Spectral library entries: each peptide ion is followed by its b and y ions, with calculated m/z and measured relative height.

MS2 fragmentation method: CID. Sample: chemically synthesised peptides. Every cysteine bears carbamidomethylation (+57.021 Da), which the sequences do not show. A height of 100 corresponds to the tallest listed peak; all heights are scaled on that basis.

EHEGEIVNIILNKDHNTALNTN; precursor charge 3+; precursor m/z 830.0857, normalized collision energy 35
234.108/2 (y2),267.109/18 (b2),
348.151/16 (y3),348.153/16 (b6 2+),
396.151/15 (b3),453.173/16 (b4),
461.235/17 (y4),500.228/6 (y9 2+),
511.251/19 (b9 2+),532.273/14 (y5),
564.276/32 (y10 2+),582.215/12 (b5),
621.297/11 (y11 2+),624.335/11 (b11 2+),
633.320/17 (y6),681.357/36 (b12 2+),
695.299/28 (b6),734.381/16 (y13 2+),
745.404/25 (b13 2+),747.363/29 (y7),
790.923/16 (y14 2+),794.368/69 (b7),
802.918/100 (b14 2+),871.447/19 (b15 2+),
884.422/18 (y8),897.479/29 (y16 2+),
908.411/17 (b8),928.469/19 (b16 2+),
954.021/67 (y17 2+),978.992/9 (b17 2+),
999.449/20 (y9),1014.511/43 (b18 2+),
1021.495/17 (b9),1047.053/52 (y19 2+),
1127.544/34 (y10),1128.074/34 (b20 2+),
1134.579/11 (b10),1241.587/9 (y11),
1247.663/5 (b11),1354.671/11 (y12),
1361.706/1 (b12),1467.755/1 (y13),
1489.801/1 (b13),1604.828/1 (b14)

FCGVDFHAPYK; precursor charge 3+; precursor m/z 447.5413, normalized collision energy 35
147.113/2 (y1),204.118/1 (y3 2+),
239.637/1 (y4 2+),308.106/28 (b2),
308.166/28 (y5 2+),310.176/2 (y2),
365.128/2 (b3),381.700/100 (y6 2+),
407.229/8 (y3),439.214/7 (y7 2+),
464.196/2 (b4),467.697/2 (b8 2+),
478.266/14 (y4),488.748/3 (y8 2+),
579.223/28 (b5),597.274/47 (y10 2+),
597.755/47 (b10 2+),615.325/3 (y5),
726.292/1 (b6),762.393/2 (y6),
863.350/1 (b7),877.420/4 (y7),
934.388/1 (b8),976.489/1 (y8),
1031.440/1 (b9),1033.510/1 (y9)

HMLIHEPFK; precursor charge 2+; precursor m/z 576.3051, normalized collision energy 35
248.141/1 (b4 2+),269.107/41 (b2),
294.181/4 (y2),316.671/1 (b5 2+),
329.171/1 (y5 2+),381.192/2 (b6 2+),
382.191/11 (b3),385.713/4 (y6 2+),
391.234/39 (y3),429.718/9 (b7 2+),
442.255/1 (y7 2+),495.275/17 (b4),
503.252/19 (b8 2+),507.776/25 (y8 2+),
520.277/11 (y4),632.334/15 (b5),
657.336/27 (y5),761.376/51 (b6),
770.420/34 (y6),858.429/2 (b7),
883.504/100 (y7),1005.497/8 (b8),
1014.544/31 (y8)

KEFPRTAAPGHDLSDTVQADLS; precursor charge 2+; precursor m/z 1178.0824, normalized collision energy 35
405.198/1 (y4),405.213/1 (b3),
502.266/1 (b4),533.257/2 (y5),
632.325/1 (y6),654.328/1 (b12 2+),
658.367/2 (b5),679.315/1 (y13 2+),
710.870/1 (b13 2+),727.842/1 (y14 2+),
733.373/4 (y7),754.386/1 (b14 2+),
759.415/2 (b6),763.360/2 (y15 2+),
811.900/3 (b15 2+),830.452/15 (b7),
848.400/2 (y8),849.402/1 (y17 2+),
862.424/3 (b16 2+),901.489/53 (b8),
911.958/19 (b17 2+),927.453/2 (y18 2+),
935.432/2 (y9),975.979/36 (y19 2+),
975.987/36 (b18 2+),998.542/5 (b9),
1011.506/16 (b19 2+),1048.516/7 (y10),
1049.514/19 (y20 2+),1055.563/11 (b10),
1069.019/100 (b20 2+),1114.035/14 (y21 2+),
1125.561/98 (b21 2+),1163.543/1 (y11)

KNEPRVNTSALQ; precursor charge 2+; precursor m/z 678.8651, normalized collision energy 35
243.145/2 (b2),260.160/7 (y2),
331.198/1 (y3),372.188/7 (b3),
418.230/1 (y4),419.730/1 (b7 2+),
469.241/1 (b4),470.254/2 (b8 2+),
493.275/1 (y9 2+),513.770/5 (b9 2+),
519.277/2 (y5),549.289/22 (b10 2+),
605.831/100 (b11 2+),614.818/6 (y11 2+),
625.342/5 (b5),633.320/2 (y6),
724.410/3 (b6),732.389/1 (y7),
838.453/5 (b7),888.490/1 (y8),
939.501/3 (b8),985.543/33 (y9),
1026.533/4 (b9),1097.570/20 (b10),
1114.585/6 (y10),1210.654/26 (b11),
1228.628/17 (y11)

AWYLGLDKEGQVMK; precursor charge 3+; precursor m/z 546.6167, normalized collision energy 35
189.114/1 (y3 2+),253.144/1 (y4 2+),
258.124/13 (b2),278.153/1 (y2),
346.176/2 (y6 2+),377.222/1 (y3),
410.223/1 (y7 2+),421.187/3 (b3),
467.737/1 (y8 2+),474.253/2 (b8 2+),
505.280/1 (y4),524.279/2 (y9 2+),
534.271/4 (b4),538.774/3 (b9 2+),
552.790/3 (y10 2+),562.302/2 (y5),
567.285/1 (b10 2+),591.293/1 (b5),
609.332/11 (y11 2+),631.314/1 (b11 2+),
680.848/1 (b12 2+),690.863/100 (y12 2+),
691.344/100 (y6),704.377/1 (b6),
746.369/1 (b13 2+),783.903/4 (y13 2+),
819.404/1 (b7),819.439/1 (y7),
934.466/1 (y8),947.499/1 (b8),
1047.550/1 (y9),1076.541/1 (b9),
1104.572/1 (y10),1217.656/1 (y11),
1261.621/1 (b11),1360.690/1 (b12)

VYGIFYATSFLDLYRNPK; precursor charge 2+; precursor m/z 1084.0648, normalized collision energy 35
320.160/4 (b3),358.208/4 (y3),
433.245/4 (b4),514.310/13 (y4),
580.313/4 (b5),583.322/1 (y9 2+),
626.838/1 (y10 2+),677.362/21 (y11 2+),
677.373/21 (y5),712.880/4 (y12 2+),
743.376/5 (b6),790.457/100 (y6),
794.412/18 (y13 2+),814.413/5 (b7),
867.946/43 (y14 2+),905.464/36 (b15 2+),
905.484/36 (y7),915.461/3 (b8),
924.488/11 (y15 2+),952.999/44 (y16 2+),
962.486/2 (b16 2+),1002.493/5 (b9),
1018.568/28 (y8),1034.531/16 (y17 2+),
1149.562/5 (b10),1165.636/31 (y9),
1252.668/46 (y10),1262.646/4 (b11),
1353.716/53 (y11),1377.672/11 (b12),
1424.753/52 (y12),1490.757/1 (b13),
1587.817/33 (y13),1653.820/1 (b14),
1734.885/24 (y14),1809.921/8 (b15),
1847.969/1 (y15),1904.990/2 (y16),
1923.964/16 (b16)

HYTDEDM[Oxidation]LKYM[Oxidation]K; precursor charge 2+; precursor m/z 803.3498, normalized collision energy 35
294.148/9 (y2),301.130/84 (b2),
381.140/1 (b6 2+),402.177/5 (b3),
423.217/1 (y6 2+),454.658/2 (b7 2+),
457.212/39 (y3),480.730/1 (y7 2+),
511.200/1 (b8 2+),517.204/45 (b4),
545.251/2 (y8 2+),585.307/17 (y4),
602.765/1 (y9 2+),646.247/19 (b5),
653.289/10 (y10 2+),656.779/8 (b10 2+),
698.391/50 (y5),730.297/65 (b11 2+),
734.820/58 (y11 2+),761.274/73 (b6),
845.426/51 (y6),908.309/9 (b7),
960.453/16 (y7),1021.393/30 (b8),
1089.495/50 (y8),1149.488/49 (b9),
1204.522/21 (y9),1305.570/100 (y10),
1312.551/9 (b10),1459.587/2 (b11),
1468.633/11 (y11)